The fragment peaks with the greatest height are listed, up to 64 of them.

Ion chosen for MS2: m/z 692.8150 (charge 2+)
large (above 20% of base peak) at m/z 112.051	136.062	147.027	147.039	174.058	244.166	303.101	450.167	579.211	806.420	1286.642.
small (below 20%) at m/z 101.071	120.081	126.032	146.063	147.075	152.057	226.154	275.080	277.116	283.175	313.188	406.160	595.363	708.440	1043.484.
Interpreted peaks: 120.081: imm F, 146.063: a1, 174.058: b1, 226.154: y2-H2O, 244.166: y2, 277.116: internal EF, 283.175: internal GPK, 303.101: b2, 313.188: y3-H3PO4, 406.160: internal EFE, 450.167: b3, 579.211: b4, 595.363: y6-H3PO4, 708.440: y7-H3PO4, 806.420: y7, 1043.484: b9-H3PO4
Rank 1: [+42.0106]-MEFELGPKS[+79.9663]PK
Certainty: 99%
Chemical formula: C59H94N13O21PS
Calculated monoisotopic mass: 1383.6146 Da
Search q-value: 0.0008
Organism: Exaiptasia diaphana
Measured neutral mass: 1383.615 Da
Order not shown by the fragments: L5-S9, P10-K11

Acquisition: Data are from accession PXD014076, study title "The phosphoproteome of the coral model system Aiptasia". Sample from Exaiptasia diaphana. Recorded for this sample: material: whole anemones; extract: TiO2 phosphopeptide enrichment after high pH fractionation. Protein cleavage by trypsin. Note that fragments of known charge are reported as if singly charged.